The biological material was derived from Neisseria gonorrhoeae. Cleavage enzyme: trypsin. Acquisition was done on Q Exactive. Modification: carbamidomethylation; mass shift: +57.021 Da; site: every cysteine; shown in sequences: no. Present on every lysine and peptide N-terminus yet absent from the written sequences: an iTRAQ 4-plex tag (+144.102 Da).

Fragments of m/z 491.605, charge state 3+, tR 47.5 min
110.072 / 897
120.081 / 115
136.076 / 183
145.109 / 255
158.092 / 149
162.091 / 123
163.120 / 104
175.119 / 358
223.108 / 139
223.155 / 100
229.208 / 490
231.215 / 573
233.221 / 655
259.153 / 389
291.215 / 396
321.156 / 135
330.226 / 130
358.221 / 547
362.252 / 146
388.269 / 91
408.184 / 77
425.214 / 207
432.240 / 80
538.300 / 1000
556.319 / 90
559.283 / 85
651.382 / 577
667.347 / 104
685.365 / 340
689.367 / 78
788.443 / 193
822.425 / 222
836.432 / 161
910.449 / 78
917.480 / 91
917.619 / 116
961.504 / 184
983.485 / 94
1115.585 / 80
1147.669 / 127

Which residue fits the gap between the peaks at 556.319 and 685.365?
With a residue mass of 129.043, glutamate (E) matches the gap of 129.046.

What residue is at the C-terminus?
Arginine, R.

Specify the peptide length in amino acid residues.
11 amino acid residues.

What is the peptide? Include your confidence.
NVPTEHILSYR
Posterior probability: 0.99

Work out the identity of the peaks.
110.072 is Imm-H; 136.076 is Imm-Y; 145.109 is cleaved tag; 158.092 is y1-NH3; 175.119 is y1; 259.153 is b1; 321.156 is y2-NH3; 330.226 is a2; 358.221 is b2; 408.184 is y3-NH3; 425.214 is y3; 538.300 is y4; 556.319 is b4; 651.382 is y5; 667.347 is b5-H2O; 685.365 is b5; 788.443 is y6; 822.425 is b6; 917.480 is y7; 1115.585 is y9

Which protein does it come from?
Uncharacterized protein (NCTC11421_02470, A0A378VZM1), residues 43 to 53; it is shared, with other genes numbering 1.

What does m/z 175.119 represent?
The peak at m/z 175.119 comes from y1, that is, the last residue (R), charge 1+.

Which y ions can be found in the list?
y1, y3, y4, y5, y6, y7 and y9.

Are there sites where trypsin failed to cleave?
There are none.